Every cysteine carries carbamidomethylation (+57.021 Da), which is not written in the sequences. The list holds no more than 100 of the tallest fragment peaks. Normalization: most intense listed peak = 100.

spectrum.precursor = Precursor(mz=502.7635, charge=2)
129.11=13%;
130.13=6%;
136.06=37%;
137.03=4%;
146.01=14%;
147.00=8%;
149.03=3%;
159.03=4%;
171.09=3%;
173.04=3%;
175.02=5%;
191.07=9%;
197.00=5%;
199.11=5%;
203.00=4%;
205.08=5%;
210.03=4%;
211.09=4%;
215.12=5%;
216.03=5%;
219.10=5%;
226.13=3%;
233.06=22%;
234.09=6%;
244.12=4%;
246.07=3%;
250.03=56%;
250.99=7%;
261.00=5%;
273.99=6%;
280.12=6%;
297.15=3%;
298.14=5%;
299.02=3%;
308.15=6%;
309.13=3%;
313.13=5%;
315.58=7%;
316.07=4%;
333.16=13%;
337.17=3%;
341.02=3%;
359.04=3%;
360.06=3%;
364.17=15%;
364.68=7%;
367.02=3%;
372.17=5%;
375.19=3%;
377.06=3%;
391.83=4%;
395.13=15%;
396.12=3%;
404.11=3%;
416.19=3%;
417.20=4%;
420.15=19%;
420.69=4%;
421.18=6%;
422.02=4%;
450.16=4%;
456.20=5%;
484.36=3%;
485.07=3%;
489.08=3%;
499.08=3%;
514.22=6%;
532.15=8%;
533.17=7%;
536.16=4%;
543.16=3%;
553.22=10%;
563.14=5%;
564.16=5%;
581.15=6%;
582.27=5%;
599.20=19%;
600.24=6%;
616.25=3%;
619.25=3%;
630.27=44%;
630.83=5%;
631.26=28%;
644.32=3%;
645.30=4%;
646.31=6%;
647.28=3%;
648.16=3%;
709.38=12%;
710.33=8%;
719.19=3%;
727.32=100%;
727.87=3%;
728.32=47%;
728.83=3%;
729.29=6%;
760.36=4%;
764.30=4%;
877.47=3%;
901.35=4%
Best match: NYPPISWK (99%)
PTMs: none
Matched intensity: 39%
Backbone bonds with an ion: 5 of 7
Protein: NAD(P)H-quinone oxidoreductase subunit 2 (ndhB, Q111U1)
Neutral mass: 1003.512 Da
Peak annotations: 129.11 = y1-H2O, 136.06 = immonium Y, 147.00 = y1, 159.03 = immonium W, 250.03 = a2, 261.00 = b2-NH3, 333.16 = y2, 364.17 = y6^2, 420.15 = y3, 630.27 = y5, 709.38 = y6-H2O, 727.32 = y6

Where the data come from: Taxon: Trichodesmium erythraeum IMS101. Proteins extracted, embedded in polyacrylamide tube gel, reduced, alkylated, trypsin digested, peptides extracted; label-free LC-MS/MS on Orbitrap Fusion. Conditions of this sample: strain: IMS101. Proteins were proteolysed with trypsin. Instrument used: Orbitrap Fusion. Fragments were measured at unit resolution, so match them within 0.5 m/z.